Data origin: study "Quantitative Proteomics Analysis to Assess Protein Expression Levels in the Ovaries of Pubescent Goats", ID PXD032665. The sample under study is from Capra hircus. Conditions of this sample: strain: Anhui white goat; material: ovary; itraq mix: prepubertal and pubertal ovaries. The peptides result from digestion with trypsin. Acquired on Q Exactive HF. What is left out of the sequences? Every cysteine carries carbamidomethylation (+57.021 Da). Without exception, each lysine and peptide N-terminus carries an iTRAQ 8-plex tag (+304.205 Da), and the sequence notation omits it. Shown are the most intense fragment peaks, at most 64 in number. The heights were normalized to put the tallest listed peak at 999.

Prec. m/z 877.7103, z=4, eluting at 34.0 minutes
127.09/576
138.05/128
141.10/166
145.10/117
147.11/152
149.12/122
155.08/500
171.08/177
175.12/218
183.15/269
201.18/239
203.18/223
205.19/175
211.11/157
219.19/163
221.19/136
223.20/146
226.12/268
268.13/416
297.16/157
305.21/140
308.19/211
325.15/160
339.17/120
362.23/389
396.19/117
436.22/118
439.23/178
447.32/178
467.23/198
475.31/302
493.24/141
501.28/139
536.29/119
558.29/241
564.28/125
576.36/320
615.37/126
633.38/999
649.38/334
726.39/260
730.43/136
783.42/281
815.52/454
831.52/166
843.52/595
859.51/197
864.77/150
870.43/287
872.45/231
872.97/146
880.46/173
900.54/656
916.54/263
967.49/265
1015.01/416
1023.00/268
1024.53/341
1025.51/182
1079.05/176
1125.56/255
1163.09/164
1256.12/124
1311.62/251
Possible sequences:
- GLTGPIGPP(+15.99)GP(+15.99)AGAP(+15.99)GDKGETGPSGPAGPTGAR 35%
- GLTGPIGP(+15.99)P(+15.99)GPAGAP(+15.99)GDKGETGPSGPAGPTGAR 35%
The peaks do not settle the modification site.
Observed mass: 3506.812 Da
Explained peaks for the first candidate:
127.09/576 "GP-CO internal"
138.05/128 "unassigned"
141.10/166 "unassigned"
145.10/117 "unassigned"
147.11/152 "unassigned"
149.12/122 "unassigned"
155.08/500 "GP internal"
171.08/177 "P(+15.99)G internal"
175.12/218 "y1+"
183.15/269 "unassigned"
201.18/239 "unassigned"
203.18/223 "unassigned"
205.19/175 "unassigned"
211.11/157 "PP(+15.99) internal"
219.19/163 "unassigned"
221.19/136 "unassigned"
223.20/146 "unassigned"
226.12/268 "GPA internal"
268.13/416 "GPP(+15.99) internal"
297.16/157 "unassigned"
305.21/140 "unassigned"
308.19/211 "unassigned"
325.15/160 "GPP(+15.99)G internal"
339.17/120 "PSGP internal"
362.23/389 "b1+"
396.19/117 "unassigned"
436.22/118 "unassigned"
439.23/178 "unassigned"
447.32/178 "a2+"
467.23/198 "unassigned"
475.31/302 "b2+"
493.24/141 "unassigned"
501.28/139 "y5+"
536.29/119 "unassigned"
558.29/241 "y6+"
564.28/125 "unassigned"
576.36/320 "b3+"
615.37/126 "b4-H2O+"
633.38/999 "b4+"
649.38/334 "unassigned"
726.39/260 "y8+"
730.43/136 "b5+"
783.42/281 "y9+"
815.52/454 "a6+"
831.52/166 "unassigned"
843.52/595 "b6+"
859.51/197 "unassigned"
864.77/150 "unassigned"
870.43/287 "y10+"
872.45/231 "unassigned"
872.97/146 "unassigned"
880.46/173 "unassigned"
900.54/656 "b7+"
916.54/263 "unassigned"
967.49/265 "y11+"
1015.01/416 "y19++"
1023.00/268 "unassigned"
1024.53/341 "y12+"
1025.51/182 "unassigned"
1079.05/176 "y21++"
1125.56/255 "y13+"
1163.09/164 "unassigned"
1256.12/124 "y25++"
1311.62/251 "y15+"